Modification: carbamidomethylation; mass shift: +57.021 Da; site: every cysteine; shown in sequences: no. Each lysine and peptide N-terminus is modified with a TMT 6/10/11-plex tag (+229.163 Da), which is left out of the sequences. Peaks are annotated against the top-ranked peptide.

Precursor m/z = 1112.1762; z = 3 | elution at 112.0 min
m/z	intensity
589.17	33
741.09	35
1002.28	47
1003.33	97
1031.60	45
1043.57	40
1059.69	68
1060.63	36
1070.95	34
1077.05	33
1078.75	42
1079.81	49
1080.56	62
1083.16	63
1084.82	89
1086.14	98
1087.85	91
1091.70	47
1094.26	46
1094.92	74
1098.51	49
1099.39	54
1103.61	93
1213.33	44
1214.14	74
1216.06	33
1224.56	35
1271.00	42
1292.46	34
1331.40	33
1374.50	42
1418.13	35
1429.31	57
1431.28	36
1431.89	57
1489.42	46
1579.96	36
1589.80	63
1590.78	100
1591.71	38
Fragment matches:
589.17 y3
1002.28 y14(2+)
1374.50 y20(2+)
1431.89 y21(2+)
1103.61 b7
1331.40 b9
Candidates:
* DQDEQEELDFLFDEEMEQMDGRK, 90%
Backbone bonds with an ion: 5 of 22
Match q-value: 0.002
Neutral mass: 3333.507 Da
Order not shown by the fragments: D1-Q2, E4-E7, L8-D9, F10-D20, G21-K23

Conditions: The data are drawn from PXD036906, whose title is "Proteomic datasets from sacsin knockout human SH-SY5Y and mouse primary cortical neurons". Species: Mus musculus. The proteins had been digested by trypsin. Fragment ions were generated by CID. The fragment scans are low resolution (about ±0.5 m/z).